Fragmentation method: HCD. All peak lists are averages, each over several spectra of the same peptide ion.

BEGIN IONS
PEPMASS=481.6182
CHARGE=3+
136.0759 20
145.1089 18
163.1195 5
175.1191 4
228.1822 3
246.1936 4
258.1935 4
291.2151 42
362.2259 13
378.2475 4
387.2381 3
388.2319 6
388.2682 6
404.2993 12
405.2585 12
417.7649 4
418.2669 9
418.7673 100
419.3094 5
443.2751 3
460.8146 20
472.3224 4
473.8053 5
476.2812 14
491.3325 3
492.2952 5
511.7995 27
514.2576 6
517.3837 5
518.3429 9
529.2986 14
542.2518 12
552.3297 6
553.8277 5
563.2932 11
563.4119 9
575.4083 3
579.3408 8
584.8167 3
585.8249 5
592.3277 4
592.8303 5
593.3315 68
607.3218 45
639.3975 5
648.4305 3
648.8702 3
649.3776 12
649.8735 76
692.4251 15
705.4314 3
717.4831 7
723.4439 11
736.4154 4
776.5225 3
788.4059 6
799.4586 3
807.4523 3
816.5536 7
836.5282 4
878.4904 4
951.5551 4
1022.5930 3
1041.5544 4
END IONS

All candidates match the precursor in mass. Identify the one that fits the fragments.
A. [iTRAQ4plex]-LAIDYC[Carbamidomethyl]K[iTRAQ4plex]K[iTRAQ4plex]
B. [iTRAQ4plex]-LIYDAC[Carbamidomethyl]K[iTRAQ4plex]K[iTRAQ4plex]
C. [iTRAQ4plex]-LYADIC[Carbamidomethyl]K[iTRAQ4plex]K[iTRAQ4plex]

C; [iTRAQ4plex]-LYADIC[Carbamidomethyl]K[iTRAQ4plex]K[iTRAQ4plex]. The b and y ions that match come to 6 for A, 7 for B and 14 for C.

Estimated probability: 99%
Explained peaks: y4++ = 418.77, y7++ = 593.33, b4 = 607.32, y1 = 291.22, y6++ = 511.80, Imm-Y = 136.08, cleaved tag = 145.11, y5++ = 476.28, y3++ = 362.23, y3 = 723.44, y2 = 563.41, b3 = 492.30, y4 = 836.53, y5 = 951.56, b1 = 258.19, y3-H2O = 705.43, y7-NH3++ = 584.82, y6 = 1022.59